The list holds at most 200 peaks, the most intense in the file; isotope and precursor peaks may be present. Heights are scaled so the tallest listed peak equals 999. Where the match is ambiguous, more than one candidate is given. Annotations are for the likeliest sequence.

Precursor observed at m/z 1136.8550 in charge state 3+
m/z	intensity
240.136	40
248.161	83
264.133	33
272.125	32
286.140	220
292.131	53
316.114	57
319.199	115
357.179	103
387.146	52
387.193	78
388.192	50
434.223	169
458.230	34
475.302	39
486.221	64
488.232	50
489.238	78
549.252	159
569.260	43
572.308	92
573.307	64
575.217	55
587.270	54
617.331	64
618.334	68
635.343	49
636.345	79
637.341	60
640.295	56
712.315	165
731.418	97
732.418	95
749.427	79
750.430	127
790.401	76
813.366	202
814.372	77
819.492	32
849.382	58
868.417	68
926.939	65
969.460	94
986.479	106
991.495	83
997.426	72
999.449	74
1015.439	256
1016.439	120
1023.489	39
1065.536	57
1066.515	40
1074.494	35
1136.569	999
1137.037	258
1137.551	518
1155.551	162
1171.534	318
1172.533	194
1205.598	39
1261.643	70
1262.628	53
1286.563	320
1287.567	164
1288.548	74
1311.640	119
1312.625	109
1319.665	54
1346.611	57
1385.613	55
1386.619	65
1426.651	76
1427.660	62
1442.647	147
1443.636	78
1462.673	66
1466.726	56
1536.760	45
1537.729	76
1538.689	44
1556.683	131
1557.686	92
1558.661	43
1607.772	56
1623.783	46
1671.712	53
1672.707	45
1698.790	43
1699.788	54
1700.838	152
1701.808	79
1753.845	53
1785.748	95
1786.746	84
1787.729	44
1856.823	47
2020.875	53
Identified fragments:
- y(2)+, 248.161
- y(3)+, 319.199
- y(4)+, 434.223
- y(5)+, 549.252
- y(6)+, 712.315
- y(7)+, 813.366
- y(8)+, 1015.439
- y(10)+, 1171.534
- y(11)+, 1286.563
- y(12)+, 1385.613
- y(13)+, 1442.647
- y(14)+, 1556.683
- y(15)+, 1671.712
- y(16)+, 1785.748
- y(17)+, 1856.823
- b(3)+, 286.140
- b(4)+, 357.179
- b(5)+, 486.221
- b(6)+, 587.270
- b(9)++, 458.230
- b(10)+, 986.479
- b(12)+, 1261.643
- b(15)+, 1623.783
- b(17)++, 926.939
- y(8)-H2O+, 997.426
- y(14)-H2O+, 1538.689
- b(6)-H2O+, 569.260
- b(7)-H2O+, 640.295
- b(10)-NH3+, 969.460
- int QY-CO, 264.133
- int GVD, 272.125
- int QY, 292.131
- int DAE, 316.114
- int KAFK, 475.302
- y(7)+ M+1, 814.372
- y(8)+ M+1, 1016.439
- y(10)+ M+1, 1172.533
- y(11)+ M+1, 1287.567
- y(12)+ M+1, 1386.619
- y(14)+ M+1, 1557.686
- y(15)+ M+1, 1672.707
- y(16)+ M+1, 1786.746
Best candidate: AVDAETAEKAFKQYANDNGVDGVW[+15.9949]TYDDATK (75%); or other (25%)

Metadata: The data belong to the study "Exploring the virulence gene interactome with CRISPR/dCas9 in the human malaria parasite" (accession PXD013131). The sample was sourced from Plasmodium falciparum 3D7. Sample conditions: strain: 3D7. Cleavage enzyme: trypsin. Which instrument and fragmentation? Q Exactive HF-X and HCD.